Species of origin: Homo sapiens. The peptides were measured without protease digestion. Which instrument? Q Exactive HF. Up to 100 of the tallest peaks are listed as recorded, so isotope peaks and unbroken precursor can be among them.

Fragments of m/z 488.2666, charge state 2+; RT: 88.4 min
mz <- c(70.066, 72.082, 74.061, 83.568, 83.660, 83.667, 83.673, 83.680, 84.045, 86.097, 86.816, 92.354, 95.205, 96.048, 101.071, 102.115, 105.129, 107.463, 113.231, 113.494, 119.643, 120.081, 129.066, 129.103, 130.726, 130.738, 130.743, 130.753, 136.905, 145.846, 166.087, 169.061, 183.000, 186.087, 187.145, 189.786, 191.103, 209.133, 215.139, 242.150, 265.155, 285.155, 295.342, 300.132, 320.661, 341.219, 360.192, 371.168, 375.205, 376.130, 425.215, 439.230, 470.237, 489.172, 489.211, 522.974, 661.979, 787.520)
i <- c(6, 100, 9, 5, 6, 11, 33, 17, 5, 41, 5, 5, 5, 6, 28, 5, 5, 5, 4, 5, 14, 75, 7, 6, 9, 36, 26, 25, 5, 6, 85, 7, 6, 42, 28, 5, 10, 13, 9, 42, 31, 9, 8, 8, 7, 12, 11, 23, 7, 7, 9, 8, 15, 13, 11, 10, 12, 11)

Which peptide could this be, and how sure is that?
{"GQNAVLQVF": "secure"}

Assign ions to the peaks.
72.082: immonium V
166.087: y1
120.081: immonium F
186.087: b2
242.150: internal LQ
86.097: immonium L/I
265.155: y2
101.071: immonium Q
371.168: b4
470.237: b5
341.219: internal VLQ
285.155: internal NAV
300.132: b3
375.205: y3-H2O
169.061: b2-NH3
84.045: immonium Q-NH3

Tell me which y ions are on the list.
y1 and y2.

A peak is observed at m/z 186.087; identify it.
Ion: b2. m/z: 186.087. Corresponds to the first 2 residues (GQ), charge 1+.

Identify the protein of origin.
Transmembrane protease serine 3 (TMPRSS3, P57727), residues 112 to 120.